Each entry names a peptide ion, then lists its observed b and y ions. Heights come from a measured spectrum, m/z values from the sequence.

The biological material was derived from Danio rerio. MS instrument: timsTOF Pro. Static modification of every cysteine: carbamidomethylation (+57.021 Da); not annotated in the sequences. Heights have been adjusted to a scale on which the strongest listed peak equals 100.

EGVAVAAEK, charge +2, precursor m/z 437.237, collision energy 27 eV
276.16	78	y2
347.19	33	y3
418.23	20	y4
517.30	71	y5
527.28	100	b6
588.34	41	y6
687.40	80	y7
744.43	43	y8

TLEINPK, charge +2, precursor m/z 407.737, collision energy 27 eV
215.14	22	b2
244.17	55	y2
344.18	22	b3
358.21	31	y3
471.29	40	y4
600.34	100	y5
713.42	25	y6

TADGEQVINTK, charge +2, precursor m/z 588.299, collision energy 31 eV
248.16	68	y2
288.12	74	b3
345.14	30	b4
362.20	80	y3
474.18	62	b5
475.29	56	y4
574.36	21	y5
602.24	24	b6
701.31	66	b7
702.41	59	y6
831.46	19	y7
888.48	70	y8
928.44	38	b9
1003.51	100	y9
1074.54	8	y10

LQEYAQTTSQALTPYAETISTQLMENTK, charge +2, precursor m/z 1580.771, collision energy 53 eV
248.16	21	y2
362.20	57	y3
371.19	63	b3
491.25	46	y4
534.26	28	b4
605.29	47	b5
622.29	27	y5
733.35	54	b6
735.37	100	y6
834.40	68	b7
863.43	30	y7
935.45	85	b8
964.48	28	y8
1022.48	11	b9
1051.51	51	y9
1150.54	16	b10
1164.59	15	y10
1221.57	22	b11
1265.64	28	y11
1334.66	56	b12
1394.68	58	y12
1435.71	44	b13
1465.72	44	y13
1532.76	28	b14
1628.78	67	y14

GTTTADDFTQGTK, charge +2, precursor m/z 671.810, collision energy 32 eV
248.16	26	y2
305.18	60	y3
361.17	25	b4
432.21	21	b5
433.24	32	y4
534.29	74	y5
547.24	14	b6
662.26	16	b7
681.36	41	y6
796.38	79	y7
809.33	29	b8
910.38	14	b9
911.41	47	y8
982.45	100	y9
1038.44	7	b10
1083.50	46	y10
1095.46	35	b11
1184.54	8	y11

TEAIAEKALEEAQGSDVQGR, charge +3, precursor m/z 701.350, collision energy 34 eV
231.10	41	b2
232.14	55	y2
302.13	45	b3
331.17	56	y6++
360.20	43	y3
415.22	29	b4
423.71	44	y8++
459.27	20	y4
486.26	45	b5
523.75	60	y10++
528.78	42	b10++
574.29	24	y5
588.27	26	y11++
593.30	39	b11++
615.30	26	b6
644.81	34	y12++
661.33	24	y6
692.85	58	b13++
718.35	84	y7
721.36	10	b14++
808.90	29	y15++
844.42	43	y16++
846.41	35	y8
900.96	64	y17++
917.44	62	y9
927.51	27	b9
936.48	100	y18++
1001.00	34	y19++
1046.49	9	y10
1056.56	34	b10
1175.53	59	y11
1185.60	9	b11
1256.64	33	b12

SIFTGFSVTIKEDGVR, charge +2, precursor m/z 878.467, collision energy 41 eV
331.21	100	y3
348.19	71	b3
446.24	55	y4
449.24	65	b4
506.26	47	b5
575.28	49	y5
653.33	24	b6
703.37	28	y6
740.36	23	b7
816.46	7	y7
839.43	28	b8
917.51	19	y8
940.48	12	b9
1016.57	5	y9
1103.61	12	y10
1250.67	5	y11
1307.70	26	y12
1408.74	7	y13

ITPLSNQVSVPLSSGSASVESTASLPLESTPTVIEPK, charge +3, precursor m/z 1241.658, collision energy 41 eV
244.17	100	y2
373.21	29	y3
425.28	31	b4
486.27	42	y9++
486.29	82	y4
512.31	40	b5
585.36	14	y5
626.35	86	b6
655.86	69	y12++
754.41	38	b7
755.92	22	y14++
783.46	71	y7
853.48	98	b8
884.51	15	y8
885.48	22	y17++
971.54	85	y9
1039.58	62	b10
1043.05	62	y20++
1237.63	14	y25++
1310.72	31	y12
1336.75	20	b13

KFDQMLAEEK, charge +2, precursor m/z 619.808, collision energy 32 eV
276.16	48	y2
276.17	11	b2
391.20	36	b3
405.20	100	y3
476.24	79	y4
519.26	28	b4
589.32	67	y5
650.30	40	b5
720.36	54	y6
763.38	22	b6
834.42	22	b7
848.42	28	y7
963.45	23	y8
963.46	57	b8
1092.50	6	b9
1110.51	20	y9

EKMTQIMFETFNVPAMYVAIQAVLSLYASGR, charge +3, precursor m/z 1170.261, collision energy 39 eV
232.14	53	y2
319.17	100	y3
390.21	28	y4
553.27	70	y5
666.36	10	y6
731.38	34	b6
750.85	11	b12++
753.39	69	y7
800.38	49	b13++
866.47	21	y8
955.51	43	y18++
965.54	38	y9
1005.05	10	y19++
1009.48	8	b8
1036.58	53	y10
1164.64	21	y11
1173.07	46	b20++
1277.72	20	y12
1322.15	35	b23++
1324.18	28	y24++
1378.70	24	b24++